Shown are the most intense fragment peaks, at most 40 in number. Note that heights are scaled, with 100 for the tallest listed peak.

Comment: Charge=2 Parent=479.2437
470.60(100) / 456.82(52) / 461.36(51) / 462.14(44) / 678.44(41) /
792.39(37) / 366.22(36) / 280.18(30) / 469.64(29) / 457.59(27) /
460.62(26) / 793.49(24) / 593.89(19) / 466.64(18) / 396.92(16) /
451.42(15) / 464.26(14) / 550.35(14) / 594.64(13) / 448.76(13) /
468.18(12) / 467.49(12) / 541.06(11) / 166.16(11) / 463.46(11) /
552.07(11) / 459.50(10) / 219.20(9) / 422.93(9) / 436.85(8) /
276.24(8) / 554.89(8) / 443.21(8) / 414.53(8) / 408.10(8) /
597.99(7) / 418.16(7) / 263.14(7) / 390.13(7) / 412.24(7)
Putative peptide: DHLIAQNF
Match confidence: 90%
Other possibilities: none close
Modifications: none
Elemental formula: C43H64N12O13
Error: +1.3 ppm
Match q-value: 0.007
Measured neutral mass: 956.473 Da
Order taken from the database: D1-L3, I4-A5
Matched peaks:
470.60,precursor-H2O²⁺
461.36,b4-H2O
678.44,b6
792.39,b7
366.22,b3
280.18,y2
793.49,b7 13C
396.92,b7²⁺
550.35,b5
166.16,y1
408.10,y3
263.14,y2-NH3
390.13,y3-H2O

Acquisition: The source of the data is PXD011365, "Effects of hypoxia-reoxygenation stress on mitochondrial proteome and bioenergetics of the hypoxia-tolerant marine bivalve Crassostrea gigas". The origin of the sample is Magallana gigas. Experimental condition: material: gill mitochondria. For digestion, trypsin was used. Fragmentation used: CID. Expect fragment mass errors of up to 0.5 m/z.